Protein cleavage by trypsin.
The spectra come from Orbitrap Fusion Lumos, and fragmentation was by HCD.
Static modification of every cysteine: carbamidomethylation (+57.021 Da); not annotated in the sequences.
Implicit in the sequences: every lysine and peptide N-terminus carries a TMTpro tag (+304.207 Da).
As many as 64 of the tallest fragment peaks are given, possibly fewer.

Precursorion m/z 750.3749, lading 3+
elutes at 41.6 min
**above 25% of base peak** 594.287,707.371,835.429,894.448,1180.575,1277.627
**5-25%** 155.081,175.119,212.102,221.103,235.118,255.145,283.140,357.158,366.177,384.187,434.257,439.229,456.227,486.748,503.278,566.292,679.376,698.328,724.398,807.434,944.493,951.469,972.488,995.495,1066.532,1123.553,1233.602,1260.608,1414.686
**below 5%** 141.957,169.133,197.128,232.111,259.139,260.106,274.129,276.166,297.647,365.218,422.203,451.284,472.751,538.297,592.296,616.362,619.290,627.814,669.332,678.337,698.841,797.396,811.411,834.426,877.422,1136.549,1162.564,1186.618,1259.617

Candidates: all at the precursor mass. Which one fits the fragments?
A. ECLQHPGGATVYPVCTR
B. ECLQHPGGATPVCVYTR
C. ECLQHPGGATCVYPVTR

B (ECLQHPGGATPVCVYTR). Compare the matched b and y ions: 18 for A, 22 for B and 18 for C.

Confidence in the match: 99%
What each peak is:
175.119: y1
276.166: y2
439.229: y3
538.297: y4
698.328: y5
797.396: y6
894.448: y7
995.495: y8
1066.532: y9
1123.553: y10
1180.575: y11
1277.627: y12
1414.686: y13
434.257: b1
594.287: b2
707.371: b3
835.429: b4
972.488: b5
486.748: b5^2+
592.296: b8^2+
627.814: b9^2+
678.337: b10^2+
259.139: y2-NH3
422.203: y3-NH3
877.422: y7-NH3
1162.564: y11-H2O
1259.617: y12-H2O
1260.608: y12-NH3
698.841: y13-H2O^2+
669.332: b10-H2O^2+
566.292: a2
679.376: a3
807.434: a4
944.493: a5
155.081: internal-PG
169.133: internal-PV-CO
197.128: internal-PV
212.102: internal-PGG
232.111: internal-VC-CO
235.118: internal-HP
260.106: internal-VC
283.140: internal-PGGA
357.158: internal-PVC
384.187: internal-PGGAT
456.227: internal-PVCV
619.290: internal-PVCVY